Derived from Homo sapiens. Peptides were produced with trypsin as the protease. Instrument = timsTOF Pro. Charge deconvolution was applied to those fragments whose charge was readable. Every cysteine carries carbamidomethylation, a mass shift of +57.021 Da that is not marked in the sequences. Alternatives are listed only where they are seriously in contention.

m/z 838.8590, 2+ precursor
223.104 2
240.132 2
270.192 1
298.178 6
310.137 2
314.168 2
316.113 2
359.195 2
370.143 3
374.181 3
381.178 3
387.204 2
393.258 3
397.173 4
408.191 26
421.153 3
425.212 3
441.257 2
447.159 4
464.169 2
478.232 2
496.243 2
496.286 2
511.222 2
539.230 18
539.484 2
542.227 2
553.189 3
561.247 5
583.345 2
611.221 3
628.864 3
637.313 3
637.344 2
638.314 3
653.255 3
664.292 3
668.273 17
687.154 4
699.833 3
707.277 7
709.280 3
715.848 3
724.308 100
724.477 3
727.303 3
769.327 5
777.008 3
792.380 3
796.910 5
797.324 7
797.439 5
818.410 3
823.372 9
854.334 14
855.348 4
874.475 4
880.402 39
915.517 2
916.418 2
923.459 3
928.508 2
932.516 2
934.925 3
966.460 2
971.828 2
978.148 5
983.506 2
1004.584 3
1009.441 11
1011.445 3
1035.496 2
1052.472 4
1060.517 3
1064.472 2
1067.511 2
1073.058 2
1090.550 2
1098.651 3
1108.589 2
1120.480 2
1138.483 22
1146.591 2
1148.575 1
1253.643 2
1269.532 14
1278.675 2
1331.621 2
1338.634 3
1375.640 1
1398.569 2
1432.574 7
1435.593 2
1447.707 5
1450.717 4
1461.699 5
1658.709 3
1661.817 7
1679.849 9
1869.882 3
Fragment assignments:
316.113	int. EEG
408.191	b3
421.153	int. PYC
447.159	y3-NH3
539.230	b4
668.273	b5
707.277	y5-NH3
724.308	y5
797.324	b6
823.372	y6
854.334	b7
880.402	y7
1009.441	y8
1120.480	y9-H2O
1138.483	y9
1269.532	y10
1432.574	y11
Suggested sequence: (+26)-AFYMEEGVPYCER
Estimated confidence: fairly high, 90%
Modified residues: an acetaldehyde adduct on the N-terminus
Theoretical neutral mass: 1675.7011 Da
Backbone bonds with an ion: 7 of 12
Protein: PDZ and LIM domain protein 7 (PDLIM7, Q9NR12)
Residues: 378-390
Residues whose order the peaks leave open: A1-F2, P9-R13